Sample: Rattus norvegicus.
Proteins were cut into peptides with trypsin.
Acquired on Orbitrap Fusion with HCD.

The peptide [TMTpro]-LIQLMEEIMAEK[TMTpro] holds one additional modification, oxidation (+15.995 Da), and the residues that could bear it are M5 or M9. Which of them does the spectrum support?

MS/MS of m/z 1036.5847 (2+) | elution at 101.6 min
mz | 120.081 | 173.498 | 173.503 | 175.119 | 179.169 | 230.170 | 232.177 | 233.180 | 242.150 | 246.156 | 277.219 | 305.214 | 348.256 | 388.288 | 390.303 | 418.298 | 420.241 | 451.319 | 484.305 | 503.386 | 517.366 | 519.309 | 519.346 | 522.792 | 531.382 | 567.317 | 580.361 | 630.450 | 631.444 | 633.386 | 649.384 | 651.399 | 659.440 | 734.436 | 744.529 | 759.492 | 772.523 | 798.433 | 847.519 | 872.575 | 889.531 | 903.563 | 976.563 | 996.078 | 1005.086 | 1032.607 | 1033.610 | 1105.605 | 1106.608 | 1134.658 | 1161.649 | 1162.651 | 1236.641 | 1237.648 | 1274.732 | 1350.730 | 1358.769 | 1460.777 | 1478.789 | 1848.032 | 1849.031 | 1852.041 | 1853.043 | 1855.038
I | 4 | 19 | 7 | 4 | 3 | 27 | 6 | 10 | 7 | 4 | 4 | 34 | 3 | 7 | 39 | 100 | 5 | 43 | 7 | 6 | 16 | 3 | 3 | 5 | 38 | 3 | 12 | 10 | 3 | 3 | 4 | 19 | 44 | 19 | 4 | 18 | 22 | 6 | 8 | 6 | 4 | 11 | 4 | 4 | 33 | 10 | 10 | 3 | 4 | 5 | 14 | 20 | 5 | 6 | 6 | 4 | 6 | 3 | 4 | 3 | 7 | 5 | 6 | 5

The residue carrying it is M9: [TMTpro]-LIQLMEEIM[Oxidation]AEK[TMTpro]. Looking at b5 at 903.563, b6 at 1032.607 and b7 at 1161.649, the match is with M9, not with M5.

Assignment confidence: 99%
What each peak is: 418.30 -> b1, 659.44 -> b3, 451.32 -> y1, 390.30 -> a1, 531.38 -> b2, 305.21 -> whole tag, 772.52 -> b4, 651.40 -> y3, 734.44 -> y4-CH4SO, 1161.65 -> b7, 580.36 -> y2, 903.56 -> b5, 1033.61 -> b6 isotope, 1032.61 -> b6, 847.52 -> y5-CH4SO, 242.15 -> int. IQ, 503.39 -> a2, 1274.73 -> b8, 1237.65 -> y8-CH4SO isotope, 798.43 -> y4, 1236.64 -> y8-CH4SO, 976.56 -> y6-CH4SO, 1106.61 -> y7-CH4SO isotope, 744.53 -> a4, 1105.61 -> y7-CH4SO, 631.44 -> a3, 633.39 -> y3-H2O